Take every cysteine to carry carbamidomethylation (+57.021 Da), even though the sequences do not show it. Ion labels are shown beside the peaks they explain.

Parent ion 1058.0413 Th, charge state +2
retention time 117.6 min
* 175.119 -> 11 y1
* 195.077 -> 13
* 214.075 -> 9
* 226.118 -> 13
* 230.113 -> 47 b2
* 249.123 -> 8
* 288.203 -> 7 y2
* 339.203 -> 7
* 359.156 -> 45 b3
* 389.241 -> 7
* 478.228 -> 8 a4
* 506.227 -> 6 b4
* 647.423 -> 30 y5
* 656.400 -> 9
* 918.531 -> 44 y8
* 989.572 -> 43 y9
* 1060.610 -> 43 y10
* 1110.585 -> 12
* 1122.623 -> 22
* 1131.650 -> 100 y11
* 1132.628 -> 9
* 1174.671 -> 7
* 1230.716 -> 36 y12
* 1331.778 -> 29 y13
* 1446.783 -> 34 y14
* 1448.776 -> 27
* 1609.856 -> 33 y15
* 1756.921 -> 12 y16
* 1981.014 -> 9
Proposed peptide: TQEFYDTVAAAGVDLFVIR
How sure: confident, 99%
Modifications: none
Elemental formula: C97H147N23O30
Precursor mass error: -0.2 ppm
Backbone bonds with an ion: 13 of 18
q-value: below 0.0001
Observed mass: 2114.068 Da
Looks chimeric with: VTFTQPYAPFLQAASTPQLGFYSPAVLEK, 3+, precursor 1057.89. Ions: y3 389.241, y6 656.400, y10 1110.585, y13 1448.776

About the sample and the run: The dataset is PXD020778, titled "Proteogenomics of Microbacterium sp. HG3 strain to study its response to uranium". The sample comes from Microbacterium sp. Protein cleavage by trypsin. Acquisition was done on Q Exactive HF.